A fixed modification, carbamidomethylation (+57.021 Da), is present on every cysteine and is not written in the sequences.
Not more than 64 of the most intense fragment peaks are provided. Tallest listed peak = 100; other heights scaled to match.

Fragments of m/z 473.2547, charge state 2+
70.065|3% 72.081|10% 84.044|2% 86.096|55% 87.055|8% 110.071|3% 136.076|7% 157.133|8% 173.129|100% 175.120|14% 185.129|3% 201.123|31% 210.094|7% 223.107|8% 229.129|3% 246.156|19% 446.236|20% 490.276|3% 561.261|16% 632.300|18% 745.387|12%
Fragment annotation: a2 (173.129); immonium L/I (86.096); b2 (201.123); y4 (446.236); y2 (246.156); y6 (632.300); y5 (561.261); y1 (175.120); y7 (745.387); int(LA-CO) (157.133); y2-NH3 (229.129); int(LA) (185.129); immonium E-H2O (84.044)
Candidate: SILADAEAR
Reliability: very high
Alternatives: nothing close
PTMs: none
Share of listed intensity explained: 86%
Backbone bonds with an ion: 6 of 8
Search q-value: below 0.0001
From protein: Acetyl-coA carboxylase (BN1205_071180, V4YZX5)
Organism: Toxoplasma gondii

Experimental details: Taxon: Toxoplasma gondii RH. The sample: strain: RH; material: tachyzoites (purified from human foreskin fibroblasts); treatment: biotin 160 µM; time: 18 h; medium: D10 medium on human foreskin fibroblasts; extract: streptavidin pull-down of biotinylated proteins, on-bead trypsin digest. The peptides result from digestion with trypsin. Run on Q Exactive.